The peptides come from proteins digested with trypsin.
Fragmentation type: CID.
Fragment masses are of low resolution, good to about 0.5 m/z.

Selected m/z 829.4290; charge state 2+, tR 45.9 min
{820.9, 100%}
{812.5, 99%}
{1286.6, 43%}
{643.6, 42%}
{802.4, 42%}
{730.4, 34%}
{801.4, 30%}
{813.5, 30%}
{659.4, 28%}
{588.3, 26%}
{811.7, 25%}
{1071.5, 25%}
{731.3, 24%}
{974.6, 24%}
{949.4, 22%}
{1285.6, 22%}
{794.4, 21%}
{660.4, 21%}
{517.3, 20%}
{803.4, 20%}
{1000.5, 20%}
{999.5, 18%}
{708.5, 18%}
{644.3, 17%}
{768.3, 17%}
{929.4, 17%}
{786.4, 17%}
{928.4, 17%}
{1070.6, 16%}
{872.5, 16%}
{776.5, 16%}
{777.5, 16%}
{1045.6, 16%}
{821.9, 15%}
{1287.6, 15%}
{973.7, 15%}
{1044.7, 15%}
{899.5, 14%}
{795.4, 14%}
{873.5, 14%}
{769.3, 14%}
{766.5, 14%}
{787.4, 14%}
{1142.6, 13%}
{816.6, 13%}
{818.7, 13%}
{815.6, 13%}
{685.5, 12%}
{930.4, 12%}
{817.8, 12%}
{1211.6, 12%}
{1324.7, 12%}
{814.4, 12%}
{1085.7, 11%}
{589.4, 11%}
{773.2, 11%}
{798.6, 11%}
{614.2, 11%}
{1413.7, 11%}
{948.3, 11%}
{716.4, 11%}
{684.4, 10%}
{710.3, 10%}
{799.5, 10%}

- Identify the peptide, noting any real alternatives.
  {"AAAEEAAATAAAAATVAAR": "99%"}

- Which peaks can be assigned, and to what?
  {"517.3": "y(5)+", "588.3": "y(6)+", "589.4": "y(6)+ isotope", "614.2": "b(7)+", "659.4": "y(7)+", "730.4": "y(8)+", "768.3": "b(9)-H2O+", "786.4": "b(9)+", "801.4": "y(9)+", "872.5": "y(10)+", "928.4": "b(11)+", "973.7": "y(11)+", "999.5": "b(12)+", "1044.7": "y(12)+", "1070.6": "b(13)+"}